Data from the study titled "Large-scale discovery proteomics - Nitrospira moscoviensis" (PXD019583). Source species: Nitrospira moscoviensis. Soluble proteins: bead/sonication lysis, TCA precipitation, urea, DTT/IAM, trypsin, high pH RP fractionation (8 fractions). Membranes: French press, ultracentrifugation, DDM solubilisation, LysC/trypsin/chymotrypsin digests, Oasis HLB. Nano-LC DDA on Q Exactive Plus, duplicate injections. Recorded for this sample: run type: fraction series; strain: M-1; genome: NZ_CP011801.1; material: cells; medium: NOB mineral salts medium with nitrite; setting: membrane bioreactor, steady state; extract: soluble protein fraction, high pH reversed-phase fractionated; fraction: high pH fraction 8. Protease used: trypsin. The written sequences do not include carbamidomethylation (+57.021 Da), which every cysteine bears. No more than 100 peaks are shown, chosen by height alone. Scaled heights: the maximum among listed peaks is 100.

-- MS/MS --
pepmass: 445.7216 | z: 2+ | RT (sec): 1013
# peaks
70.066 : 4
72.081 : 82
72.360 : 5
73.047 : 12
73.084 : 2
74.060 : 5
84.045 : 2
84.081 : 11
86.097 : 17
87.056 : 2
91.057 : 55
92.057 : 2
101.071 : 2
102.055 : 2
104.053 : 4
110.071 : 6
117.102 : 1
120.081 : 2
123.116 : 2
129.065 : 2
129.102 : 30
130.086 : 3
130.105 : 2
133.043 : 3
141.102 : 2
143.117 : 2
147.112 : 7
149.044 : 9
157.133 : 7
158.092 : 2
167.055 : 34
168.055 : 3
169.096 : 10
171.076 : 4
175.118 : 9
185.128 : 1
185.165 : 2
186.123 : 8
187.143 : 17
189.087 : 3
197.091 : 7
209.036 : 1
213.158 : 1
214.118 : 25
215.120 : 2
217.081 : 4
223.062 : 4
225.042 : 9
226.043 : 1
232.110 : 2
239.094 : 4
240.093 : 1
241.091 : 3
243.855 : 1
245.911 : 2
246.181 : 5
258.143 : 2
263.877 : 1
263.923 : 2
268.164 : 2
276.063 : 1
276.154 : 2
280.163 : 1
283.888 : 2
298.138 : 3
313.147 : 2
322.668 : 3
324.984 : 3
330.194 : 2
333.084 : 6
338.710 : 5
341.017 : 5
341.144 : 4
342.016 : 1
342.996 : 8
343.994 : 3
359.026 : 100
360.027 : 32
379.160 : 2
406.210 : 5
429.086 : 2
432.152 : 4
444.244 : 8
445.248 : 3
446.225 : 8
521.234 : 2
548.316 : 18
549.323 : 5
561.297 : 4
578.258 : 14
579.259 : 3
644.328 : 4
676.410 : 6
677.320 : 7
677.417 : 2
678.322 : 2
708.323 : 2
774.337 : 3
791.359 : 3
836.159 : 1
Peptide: VNVGDCVK, very strong
Modified residues: only the fixed ones | Mass error: -4.6 ppm | Intensity explained: 32% | Stretches of unproven order: none
Fragment matches: 147.112 = y1, 246.181 = y2, 406.210 = y3, 521.234 = y4, 578.258 = y5, 677.320 = y6, 791.359 = y7, 214.118 = b2, 129.102 = y1-H2O, 130.086 = y1-NH3, 774.337 = y7-NH3, 197.091 = b2-NH3, 186.123 = a2, 333.084 = internal GDC, 432.152 = internal VGDC, 72.081 = immonium V, 84.081 = immonium K-NH3, 87.056 = immonium N, 133.043 = immonium C(cam), 73.084 = immonium V iso1, 130.105 = y1-H2O iso1, 215.120 = b2 iso1, 579.259 = y5 iso1, 678.322 = y6 iso1